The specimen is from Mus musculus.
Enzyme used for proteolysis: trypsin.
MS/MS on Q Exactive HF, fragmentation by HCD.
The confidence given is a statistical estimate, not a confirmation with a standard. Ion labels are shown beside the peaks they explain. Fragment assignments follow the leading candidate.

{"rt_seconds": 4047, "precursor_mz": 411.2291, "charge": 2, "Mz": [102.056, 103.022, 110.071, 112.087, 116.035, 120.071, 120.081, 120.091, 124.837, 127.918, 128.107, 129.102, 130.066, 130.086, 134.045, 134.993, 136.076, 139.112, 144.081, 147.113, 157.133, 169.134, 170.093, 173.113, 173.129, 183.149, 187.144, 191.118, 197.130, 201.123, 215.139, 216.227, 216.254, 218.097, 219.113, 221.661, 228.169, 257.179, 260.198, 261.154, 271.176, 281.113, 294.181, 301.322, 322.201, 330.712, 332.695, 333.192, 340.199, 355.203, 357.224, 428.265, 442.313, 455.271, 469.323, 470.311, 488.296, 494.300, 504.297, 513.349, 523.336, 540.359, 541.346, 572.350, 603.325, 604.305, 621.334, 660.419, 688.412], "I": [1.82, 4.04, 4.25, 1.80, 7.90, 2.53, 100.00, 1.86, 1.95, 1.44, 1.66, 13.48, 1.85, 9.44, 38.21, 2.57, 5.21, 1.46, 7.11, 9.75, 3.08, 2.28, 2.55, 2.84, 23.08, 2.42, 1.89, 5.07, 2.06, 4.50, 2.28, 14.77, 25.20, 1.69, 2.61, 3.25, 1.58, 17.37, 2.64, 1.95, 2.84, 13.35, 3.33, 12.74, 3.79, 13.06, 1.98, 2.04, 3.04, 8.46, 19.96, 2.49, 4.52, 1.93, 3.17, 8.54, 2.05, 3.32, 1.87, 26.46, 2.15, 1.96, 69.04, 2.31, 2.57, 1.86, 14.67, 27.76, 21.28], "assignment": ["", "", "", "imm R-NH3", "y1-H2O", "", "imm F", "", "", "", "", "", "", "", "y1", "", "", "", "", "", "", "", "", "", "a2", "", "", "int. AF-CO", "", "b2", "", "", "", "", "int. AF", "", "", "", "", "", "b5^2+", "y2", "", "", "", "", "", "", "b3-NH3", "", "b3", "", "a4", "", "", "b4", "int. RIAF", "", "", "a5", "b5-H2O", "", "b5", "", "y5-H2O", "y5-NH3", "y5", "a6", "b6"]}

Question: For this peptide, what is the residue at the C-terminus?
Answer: Residue: aspartate (D).

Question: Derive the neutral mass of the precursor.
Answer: Using (m/z − 1.00728) × 2, the mass is 820.444 Da.

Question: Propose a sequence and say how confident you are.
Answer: SLRIAFD
Confidence: 0.99

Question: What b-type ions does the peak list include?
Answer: b2, b3, b4, b5 and b6.

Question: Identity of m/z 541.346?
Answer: m/z 541.346 is labelled b5, which refers to the first 5 residues (SLRIA), charge 1+.

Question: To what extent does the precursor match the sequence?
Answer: That is an error of -0.8 ppm, since the calculated m/z is 411.2294.